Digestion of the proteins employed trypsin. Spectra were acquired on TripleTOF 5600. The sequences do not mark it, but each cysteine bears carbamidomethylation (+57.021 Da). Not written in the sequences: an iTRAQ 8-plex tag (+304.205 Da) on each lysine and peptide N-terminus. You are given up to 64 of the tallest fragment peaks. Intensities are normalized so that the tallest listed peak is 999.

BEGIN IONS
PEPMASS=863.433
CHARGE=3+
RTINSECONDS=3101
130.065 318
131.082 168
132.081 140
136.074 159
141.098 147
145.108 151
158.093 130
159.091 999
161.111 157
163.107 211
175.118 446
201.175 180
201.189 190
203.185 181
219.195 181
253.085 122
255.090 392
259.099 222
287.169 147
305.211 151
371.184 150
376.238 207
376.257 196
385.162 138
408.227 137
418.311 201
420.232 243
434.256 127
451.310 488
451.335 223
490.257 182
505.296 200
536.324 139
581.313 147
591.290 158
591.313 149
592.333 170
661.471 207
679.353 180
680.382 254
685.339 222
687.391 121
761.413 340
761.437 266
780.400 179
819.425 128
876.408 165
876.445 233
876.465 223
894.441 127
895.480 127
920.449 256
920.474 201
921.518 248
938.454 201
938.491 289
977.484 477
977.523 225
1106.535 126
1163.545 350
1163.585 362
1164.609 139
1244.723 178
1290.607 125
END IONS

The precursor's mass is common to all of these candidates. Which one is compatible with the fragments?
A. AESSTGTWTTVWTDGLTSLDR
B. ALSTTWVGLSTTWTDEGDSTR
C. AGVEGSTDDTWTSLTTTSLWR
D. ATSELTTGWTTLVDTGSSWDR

Best fit: A
How many b and y ions match? 12 for A, 1 for B, 2 for C and 1 for D.

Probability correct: 99%
Assigned peaks:
mz,ion
158.093,y1-NH3
159.091,imm W
175.118,y1
305.211,tag ion
490.257,y4
505.296,b2
591.313,y5
592.333,b3
679.353,b4
761.413,y7
780.400,b5
819.425,b6-H2O
876.445,y8
920.474,b7-H2O
938.491,b7
977.484,y9
1106.535,b8-H2O
1163.585,y10